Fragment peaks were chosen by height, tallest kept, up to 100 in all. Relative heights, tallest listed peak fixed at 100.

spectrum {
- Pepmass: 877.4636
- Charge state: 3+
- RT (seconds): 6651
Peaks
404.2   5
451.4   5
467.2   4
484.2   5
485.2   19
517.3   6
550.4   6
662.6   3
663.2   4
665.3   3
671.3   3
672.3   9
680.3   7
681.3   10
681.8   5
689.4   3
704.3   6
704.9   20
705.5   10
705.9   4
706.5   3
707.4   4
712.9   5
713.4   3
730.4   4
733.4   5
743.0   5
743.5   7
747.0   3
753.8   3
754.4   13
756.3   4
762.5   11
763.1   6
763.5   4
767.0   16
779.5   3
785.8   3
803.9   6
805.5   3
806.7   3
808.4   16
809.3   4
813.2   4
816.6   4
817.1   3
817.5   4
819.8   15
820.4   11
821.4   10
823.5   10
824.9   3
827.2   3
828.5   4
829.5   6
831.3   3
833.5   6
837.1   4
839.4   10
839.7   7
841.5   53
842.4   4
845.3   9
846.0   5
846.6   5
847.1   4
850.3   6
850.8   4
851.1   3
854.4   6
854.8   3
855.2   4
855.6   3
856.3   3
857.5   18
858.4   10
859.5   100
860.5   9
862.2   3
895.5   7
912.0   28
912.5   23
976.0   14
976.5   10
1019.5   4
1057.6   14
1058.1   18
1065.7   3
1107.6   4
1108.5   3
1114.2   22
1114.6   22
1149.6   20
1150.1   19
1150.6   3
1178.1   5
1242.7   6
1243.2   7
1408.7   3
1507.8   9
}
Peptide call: [+304.2071]-AGSGALGDLGAHIVDLAQYLAGEQ (fairly high, 90%)
Theoretical neutral mass: 2629.3672 Da
Precursor mass error: +0.7 ppm
Matched intensity: 21%
Protein match: Oxidoreductase (KY5_6929, A0A291QK96)
Taxon: Streptomyces formicae
Neutral mass: 2629.369 Da
Termini: one end was not made by the enzyme
Order not shown by the fragments: A1-I13, L16-A17, G22-E23
Ions assigned: 404.2: y4; 517.3: y5; 680.3: y6; 712.9: b13^2; 743.5: b6-H2O; 762.5: b14^2; 808.4: y7; 809.3: y7 isotope; 819.8: b15^2; 912.0: b17^2; 976.0: b18^2; 1057.6: b19^2; 1107.6: y10; 1108.5: y10 isotope; 1114.2: b20^2; 1149.6: b21^2; 1242.7: b23^2

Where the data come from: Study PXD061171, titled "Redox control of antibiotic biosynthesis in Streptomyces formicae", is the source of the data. Taxonomy: Streptomyces formicae. Conditions of this sample: material: whole-cell biomass; medium: SFM agar; time: 5 days growth. Enzymatic digestion was performed using trypsin. MS instrument: Orbitrap Eclipse | fragmentation: CID. The fragment scans are low resolution (about ±0.5 m/z).